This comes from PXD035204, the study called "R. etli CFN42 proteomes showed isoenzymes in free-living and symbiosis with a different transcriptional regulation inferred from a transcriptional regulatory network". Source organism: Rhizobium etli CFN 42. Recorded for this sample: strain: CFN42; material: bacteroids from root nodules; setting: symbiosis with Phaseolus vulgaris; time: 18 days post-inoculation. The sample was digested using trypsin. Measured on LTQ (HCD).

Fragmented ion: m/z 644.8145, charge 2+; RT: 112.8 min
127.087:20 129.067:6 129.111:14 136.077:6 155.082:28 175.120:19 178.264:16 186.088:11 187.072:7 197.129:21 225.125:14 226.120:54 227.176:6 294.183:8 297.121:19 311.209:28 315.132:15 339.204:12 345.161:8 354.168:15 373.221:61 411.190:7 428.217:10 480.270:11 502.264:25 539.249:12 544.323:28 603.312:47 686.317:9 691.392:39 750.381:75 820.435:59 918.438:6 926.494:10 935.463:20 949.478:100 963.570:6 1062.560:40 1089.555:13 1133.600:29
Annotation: 175.120 y1 +R, 373.221 y3 +PT, 502.264 y4 +E, 603.312 y5 +T, 750.381 y6 +F, 935.463 y8 +GQ, 225.125 b2 +[Gln->pyro-Glu]-QI, 354.168 b3 +E, 411.190 b4 +G, 539.249 b5 +Q, 686.317 b6 +F, 918.438 y8-NH3, 197.129 a2, 297.121 internal EGQ-H2O, 315.132 internal EGQ, 428.217 internal IEGQ
Proposed peptides:
* [Gln->pyro-Glu]-QIEGQFTEPTR - very strong
Modifications: cyclisation to pyroglutamate on the N-terminus; Elemental formula: C56H85N15O20; Monoisotopic mass: 1287.6095 Da; Error: +3.8 ppm; Matched intensity: 40%; Protein match: Glucose-6-phosphate 1-dehydrogenase (zwf1, Q2KCB6); Observed mass: 1287.614 Da; Order taken from the database: Q1-I2, P9-T10
Looks chimeric with: GPALEEFGQAIR, charge 2, m/z 644.34; its peaks: 155.082 b2, 226.120 b3, 339.204 b4, 544.323 y5, 691.392 y6, 820.435 y7, 949.478 y8, 1062.560 y9, 1133.600 y10